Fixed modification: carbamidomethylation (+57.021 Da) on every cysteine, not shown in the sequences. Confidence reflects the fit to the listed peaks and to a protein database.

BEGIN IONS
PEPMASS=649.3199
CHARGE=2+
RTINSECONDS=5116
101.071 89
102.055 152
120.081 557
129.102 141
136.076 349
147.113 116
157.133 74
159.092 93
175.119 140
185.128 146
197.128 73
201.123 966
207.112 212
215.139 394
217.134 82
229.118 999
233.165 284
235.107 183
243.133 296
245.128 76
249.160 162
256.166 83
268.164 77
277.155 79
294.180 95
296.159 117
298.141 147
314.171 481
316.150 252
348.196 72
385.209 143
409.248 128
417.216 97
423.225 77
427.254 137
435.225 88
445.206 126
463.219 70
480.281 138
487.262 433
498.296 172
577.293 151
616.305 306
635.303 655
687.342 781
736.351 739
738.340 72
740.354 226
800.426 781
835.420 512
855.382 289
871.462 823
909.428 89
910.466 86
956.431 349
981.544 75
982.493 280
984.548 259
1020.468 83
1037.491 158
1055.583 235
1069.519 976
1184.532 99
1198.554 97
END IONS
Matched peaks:
mz,ion
147.113,y1
294.180,y2
423.225,y3
635.303,y5
736.351,y6
835.420,y7
982.493,y8
1069.519,y9
1198.554,y10
229.118,b2
316.150,b3
463.219,b4
129.102,y1-H2O
277.155,y2-NH3
298.141,b3-H2O
445.206,b4-H2O
201.123,a2
435.225,a4
207.112,internal SF-CO
235.107,internal SF
102.055,imm(E)
120.081,imm(F)
Candidate: VESFVTPDEFK, almost certain, 99%
PTMs: none
Molecular formula: C60H88N12O20
Matched intensity: 45%
Cleavages seen: 9 of 10
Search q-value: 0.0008
Apparently also in the isolation window: ELALALAEPQSR (2+), giving y1 175.119, b2 243.133, b3 314.171, b4 427.254, y4 487.262, b5 498.296, y5 616.305, y6 687.342, y7 800.426, y8 871.462, y9 984.548, y10 1055.583

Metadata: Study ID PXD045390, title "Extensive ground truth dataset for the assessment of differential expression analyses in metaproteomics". enzyme=trypsin. Data were collected with HCD fragmentation on Orbitrap Exploris 480.